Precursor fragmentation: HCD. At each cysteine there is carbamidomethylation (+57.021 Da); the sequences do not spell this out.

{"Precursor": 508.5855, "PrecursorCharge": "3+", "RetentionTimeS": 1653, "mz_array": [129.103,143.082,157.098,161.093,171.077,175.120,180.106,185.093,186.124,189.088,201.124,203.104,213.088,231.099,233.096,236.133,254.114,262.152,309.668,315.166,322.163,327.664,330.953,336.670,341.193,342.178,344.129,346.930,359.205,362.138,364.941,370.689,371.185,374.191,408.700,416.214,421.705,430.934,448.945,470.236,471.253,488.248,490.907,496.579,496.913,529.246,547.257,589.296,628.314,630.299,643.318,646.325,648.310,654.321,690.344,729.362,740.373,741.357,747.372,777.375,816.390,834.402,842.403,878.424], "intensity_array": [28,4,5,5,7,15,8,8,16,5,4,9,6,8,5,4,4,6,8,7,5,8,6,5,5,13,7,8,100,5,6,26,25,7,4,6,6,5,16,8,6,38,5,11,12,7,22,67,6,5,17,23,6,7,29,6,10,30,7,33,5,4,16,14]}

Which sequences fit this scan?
{"GKETMVTSTTEPSR": "99%"}

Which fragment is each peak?
157.098 [internal PS-CO], 161.093 [internal TS-CO], 171.077 [internal TS-H2O], 175.120 [y(1)+], 180.106 [y(3)++], 185.093 [internal PS], 186.124 [b(2)+], 189.088 [internal TS], 201.124 [internal VT], 203.104 [internal TT], 213.088 [internal ET-H2O], 231.099 [internal ET], 233.096 [internal TM], 262.152 [y(2)+], 315.166 [b(3)+], 336.670 [y(6)-H2O++], 341.193 [y(3)-H2O+], 342.178 [y(3)-NH3+], 344.129 [internal ETM-H2O], 359.205 [y(3)+], 362.138 [internal ETM], 374.191 [b(7)++], 408.700 [b(8)-H2O++], 416.214 [b(4)+], 470.236 [y(4)-H2O+], 488.248 [y(4)+], 529.246 [b(5)-H2O+], 547.257 [b(5)+], 589.296 [y(5)+], 628.314 [b(6)-H2O+], 646.325 [b(6)+], 690.344 [y(6)+], 729.362 [b(7)-H2O+], 747.372 [b(7)+], 777.375 [y(7)+], 816.390 [b(8)-H2O+], 834.402 [b(8)+], 878.424 [y(8)+]